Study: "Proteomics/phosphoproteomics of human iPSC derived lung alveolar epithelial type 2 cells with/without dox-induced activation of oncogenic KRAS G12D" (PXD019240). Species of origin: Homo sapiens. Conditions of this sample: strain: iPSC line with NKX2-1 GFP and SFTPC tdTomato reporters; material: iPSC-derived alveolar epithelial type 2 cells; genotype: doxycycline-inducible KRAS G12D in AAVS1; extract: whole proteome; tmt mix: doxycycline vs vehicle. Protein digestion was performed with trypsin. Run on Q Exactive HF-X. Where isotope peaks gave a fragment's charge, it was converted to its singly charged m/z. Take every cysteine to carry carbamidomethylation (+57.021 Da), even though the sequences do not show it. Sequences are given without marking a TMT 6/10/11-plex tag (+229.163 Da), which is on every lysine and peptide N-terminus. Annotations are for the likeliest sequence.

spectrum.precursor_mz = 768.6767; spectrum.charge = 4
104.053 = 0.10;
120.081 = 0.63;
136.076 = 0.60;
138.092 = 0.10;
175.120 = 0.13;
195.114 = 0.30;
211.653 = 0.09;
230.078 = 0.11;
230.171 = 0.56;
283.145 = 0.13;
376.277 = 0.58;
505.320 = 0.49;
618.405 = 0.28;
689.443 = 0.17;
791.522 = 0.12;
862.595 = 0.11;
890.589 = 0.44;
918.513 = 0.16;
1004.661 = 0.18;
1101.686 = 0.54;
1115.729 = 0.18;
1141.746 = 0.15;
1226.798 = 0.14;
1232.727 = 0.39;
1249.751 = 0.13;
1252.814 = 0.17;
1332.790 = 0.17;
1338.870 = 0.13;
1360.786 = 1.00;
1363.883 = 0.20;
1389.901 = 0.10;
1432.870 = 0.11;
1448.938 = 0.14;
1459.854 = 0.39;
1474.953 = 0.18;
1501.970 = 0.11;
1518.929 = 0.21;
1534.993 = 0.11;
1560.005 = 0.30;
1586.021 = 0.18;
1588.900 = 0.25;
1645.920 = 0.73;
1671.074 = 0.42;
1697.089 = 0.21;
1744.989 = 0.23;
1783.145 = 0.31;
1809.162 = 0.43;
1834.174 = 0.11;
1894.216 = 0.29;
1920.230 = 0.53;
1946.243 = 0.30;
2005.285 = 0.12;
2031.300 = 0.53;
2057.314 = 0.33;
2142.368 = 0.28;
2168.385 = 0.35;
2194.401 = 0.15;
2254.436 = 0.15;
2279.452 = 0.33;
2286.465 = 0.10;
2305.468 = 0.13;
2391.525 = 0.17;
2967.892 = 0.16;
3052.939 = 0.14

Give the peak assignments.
[(376.277, "y1 +K"), (505.320, "y2 +E"), (618.405, "y3 +L"), (689.443, "y4 +A"), (918.513, "y6 +ND"), (791.522, "b3 +KGF"), (890.589, "b4 +V"), (1101.686, "b6 +PN"), (1232.727, "b7 +M"), (1360.786, "b8 +Q"), (1459.854, "b9 +V"), (1588.900, "b10 +E"), (1645.920, "b11 +G"), (1744.989, "b12 +V"), (862.595, "a4"), (1332.790, "a8"), (230.078, "internal ND"), (104.053, "Imm-M"), (120.081, "Imm-F"), (136.076, "Imm-Y"), (230.171, "intact tag")]

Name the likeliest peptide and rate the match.
KGFVPNMQVEGVFYVNDALEK
Probability correct: 0.99

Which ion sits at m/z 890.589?
m/z 890.589 is assigned as b4, that is, the first 4 residues (KGFV), charge 1+.

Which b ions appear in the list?
b3, b4, b6, b7, b8, b9, b10, b11 and b12.

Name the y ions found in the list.
y1, y2, y3, y4 and y6.

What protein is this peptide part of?
RNA-splicing ligase RtcB homolog (RTCB, Q9Y3I0), residues 24 to 44.